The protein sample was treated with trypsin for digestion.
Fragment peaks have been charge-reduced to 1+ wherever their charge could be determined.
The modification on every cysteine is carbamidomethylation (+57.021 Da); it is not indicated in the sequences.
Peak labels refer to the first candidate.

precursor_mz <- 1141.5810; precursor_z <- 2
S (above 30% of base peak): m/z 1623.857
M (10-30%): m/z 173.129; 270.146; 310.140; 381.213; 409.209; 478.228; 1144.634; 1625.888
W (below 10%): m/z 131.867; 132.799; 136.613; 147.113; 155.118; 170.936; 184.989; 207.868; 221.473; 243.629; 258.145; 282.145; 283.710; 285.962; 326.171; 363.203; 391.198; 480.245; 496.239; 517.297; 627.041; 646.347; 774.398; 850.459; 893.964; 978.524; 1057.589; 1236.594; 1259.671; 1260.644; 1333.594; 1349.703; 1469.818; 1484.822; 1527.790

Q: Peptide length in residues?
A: Its length is 21 residues.

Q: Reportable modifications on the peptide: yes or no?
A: Yes - cyclisation to pyroglutamate on the N-terminus.

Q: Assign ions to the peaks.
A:
| m/z | ion |
|---|---|
| 147.113 | y1 +K |
| 517.297 | y4 +ELQ |
| 774.398 | y6 +QE |
| 1057.589 | y9 +GLL |
| 1623.857 | y15 |
| 893.964 | y16^2+ +Y |
| 310.140 | b3 +[Gln->pyro-Glu]-QPT |
| 409.209 | b4 +V |
| 496.239 | b5 +S |
| 258.145 | y2-17 |
| 391.198 | b4-18 |
| 478.228 | b5-18 |
| 282.145 | a3 |
| 381.213 | a4 |
| 326.171 | int PLD |
| 480.245 | int PGPLD |

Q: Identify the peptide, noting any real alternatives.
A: [Gln->pyro-Glu]-QPTVSYPGPLDSGLLQEELQK
Estimated probability: 99%

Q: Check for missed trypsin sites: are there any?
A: None.